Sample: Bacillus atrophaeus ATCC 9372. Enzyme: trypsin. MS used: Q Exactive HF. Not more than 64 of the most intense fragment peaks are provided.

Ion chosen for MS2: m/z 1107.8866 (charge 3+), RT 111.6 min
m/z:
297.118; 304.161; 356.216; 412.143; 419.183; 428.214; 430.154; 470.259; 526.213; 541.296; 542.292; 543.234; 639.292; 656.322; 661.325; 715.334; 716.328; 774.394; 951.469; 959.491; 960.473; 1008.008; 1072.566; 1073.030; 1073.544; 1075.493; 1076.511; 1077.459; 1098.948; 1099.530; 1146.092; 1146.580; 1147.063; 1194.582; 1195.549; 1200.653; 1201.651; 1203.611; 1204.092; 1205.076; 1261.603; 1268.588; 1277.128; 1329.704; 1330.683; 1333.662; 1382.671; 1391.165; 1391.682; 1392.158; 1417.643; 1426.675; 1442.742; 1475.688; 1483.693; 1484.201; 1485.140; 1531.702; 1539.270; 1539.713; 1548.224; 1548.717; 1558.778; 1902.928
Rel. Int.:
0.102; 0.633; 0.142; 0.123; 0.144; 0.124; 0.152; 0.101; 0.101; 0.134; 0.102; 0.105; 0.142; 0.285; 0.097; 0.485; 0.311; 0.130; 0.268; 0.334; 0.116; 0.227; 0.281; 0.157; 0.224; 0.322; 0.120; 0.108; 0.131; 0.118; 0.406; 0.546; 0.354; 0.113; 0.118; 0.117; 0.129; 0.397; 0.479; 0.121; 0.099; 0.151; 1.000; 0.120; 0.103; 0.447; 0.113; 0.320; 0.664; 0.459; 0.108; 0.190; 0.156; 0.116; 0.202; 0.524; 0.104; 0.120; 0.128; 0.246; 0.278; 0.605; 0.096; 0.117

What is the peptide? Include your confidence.
IIENADIFDFELSQEDIEKINALNKDER
Match confidence: confident

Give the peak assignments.
304.161: y(2)+
356.216: b(3)+
419.183: y(3)+
428.214: int. IENA
430.154: int. ENAD
470.259: b(4)+
541.296: b(5)+
639.292: b(6)-NH3+
656.322: b(6)+
661.325: y(5)+
774.394: y(6)+
951.469: y(16)++
959.491: y(8)+
1008.008: y(17)++
1072.566: y(9)+
1146.092: y(19)++
1194.582: y(20)-H2O++
1200.653: y(10)+
1201.651: y(10)+ M+1
1203.611: y(20)++
1268.588: y(21)-NH3++
1277.128: y(21)++
1329.704: y(11)+
1333.662: y(22)++
1382.671: y(23)-NH3++
1391.165: y(23)++
1426.675: y(24)++
1483.693: y(25)++
1484.201: y(25)++ M+1
1539.713: y(26)-NH3++
1548.224: y(26)++
1548.717: y(26)++ M+1

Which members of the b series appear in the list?
b3, b4, b5 and b6.

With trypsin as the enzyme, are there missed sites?
Yes: after K19 and K25 (2 in all).

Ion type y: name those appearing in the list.
y2, y3, y5, y6, y8, y9, y10, y11, y16, y17, y19, y20, y21, y22, y23, y24, y25 and y26.